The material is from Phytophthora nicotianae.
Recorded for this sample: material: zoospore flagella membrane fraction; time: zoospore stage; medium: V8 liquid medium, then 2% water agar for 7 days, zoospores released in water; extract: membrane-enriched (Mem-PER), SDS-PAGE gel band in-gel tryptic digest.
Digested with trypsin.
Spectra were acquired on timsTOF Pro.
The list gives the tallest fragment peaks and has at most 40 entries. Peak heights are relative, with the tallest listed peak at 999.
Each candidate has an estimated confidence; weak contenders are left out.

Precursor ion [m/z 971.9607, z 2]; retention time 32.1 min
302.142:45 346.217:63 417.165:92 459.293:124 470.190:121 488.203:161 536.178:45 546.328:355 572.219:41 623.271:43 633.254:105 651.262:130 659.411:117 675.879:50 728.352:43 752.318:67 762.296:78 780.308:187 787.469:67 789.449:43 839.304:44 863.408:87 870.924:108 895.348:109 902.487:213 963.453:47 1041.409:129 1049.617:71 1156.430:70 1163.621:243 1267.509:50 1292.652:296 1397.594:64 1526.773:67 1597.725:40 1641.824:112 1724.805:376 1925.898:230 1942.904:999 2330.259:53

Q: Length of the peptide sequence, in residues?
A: It has 17 residues.

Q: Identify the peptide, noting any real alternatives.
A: DSVDAYENFDQISLAQK
Chance of being right: 99%

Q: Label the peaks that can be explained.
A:
mz,ion
459.293,y4
546.328,y5
659.411,y6
787.469,y7
902.487,y8
1163.621,y10
1292.652,y11
728.352,y12++
1526.773,y13
870.924,y15++
417.165,b4
488.203,b5
651.262,b6
780.308,b7
1041.409,b9
1156.430,b10
1397.594,b12
1597.725,b14
470.190,b5-H2O
633.254,b6-H2O
762.296,b7-H2O
623.271,a6
963.453,p-NH3++
1942.904,p

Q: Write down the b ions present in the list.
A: b4, b5, b6, b7, b9, b10, b12 and b14.

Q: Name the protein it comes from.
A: Clathrin heavy chain (L915_08423, W2GVQ7), residues 1497 to 1513; number of other genes with the same peptide: 1.